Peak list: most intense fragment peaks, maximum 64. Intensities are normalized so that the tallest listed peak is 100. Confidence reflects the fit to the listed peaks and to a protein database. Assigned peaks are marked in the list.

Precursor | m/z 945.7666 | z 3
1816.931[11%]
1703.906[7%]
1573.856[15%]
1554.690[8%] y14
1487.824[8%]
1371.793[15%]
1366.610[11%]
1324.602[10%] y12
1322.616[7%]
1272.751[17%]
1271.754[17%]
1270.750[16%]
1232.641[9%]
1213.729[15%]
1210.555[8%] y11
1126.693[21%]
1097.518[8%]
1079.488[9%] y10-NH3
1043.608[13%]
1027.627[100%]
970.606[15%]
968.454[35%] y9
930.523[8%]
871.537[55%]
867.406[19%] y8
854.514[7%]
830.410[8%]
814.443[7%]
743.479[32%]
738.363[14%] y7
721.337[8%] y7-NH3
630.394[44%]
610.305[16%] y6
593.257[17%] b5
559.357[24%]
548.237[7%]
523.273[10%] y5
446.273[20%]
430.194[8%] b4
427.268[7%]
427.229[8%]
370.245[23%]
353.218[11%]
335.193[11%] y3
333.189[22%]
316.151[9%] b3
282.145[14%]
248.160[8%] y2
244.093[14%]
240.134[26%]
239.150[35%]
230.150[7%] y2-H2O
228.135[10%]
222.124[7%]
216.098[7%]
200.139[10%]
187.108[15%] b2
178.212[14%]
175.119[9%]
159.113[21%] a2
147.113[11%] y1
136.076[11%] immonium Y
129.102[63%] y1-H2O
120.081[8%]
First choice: SVENYPTTISSTTENNQTEQSSTSTK selected as M+1 (90%)
Modified residues: none
Theoretical neutral mass: 2833.2737 Da
Share of listed intensity explained: 30%
Neutral mass: 2834.278 Da (M+1 peak)
Residues whose order the peaks leave open: S1-V2, P6-T12, T13-E14, N16-Q17, S22-T23

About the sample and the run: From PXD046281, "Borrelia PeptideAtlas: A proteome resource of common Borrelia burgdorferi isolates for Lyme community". organism=Borreliella burgdorferi. Experimental condition: run type: fraction series; strain: B31-5A4; extract: total proteome, high pH reversed-phase fractionation; fraction: fraction 8.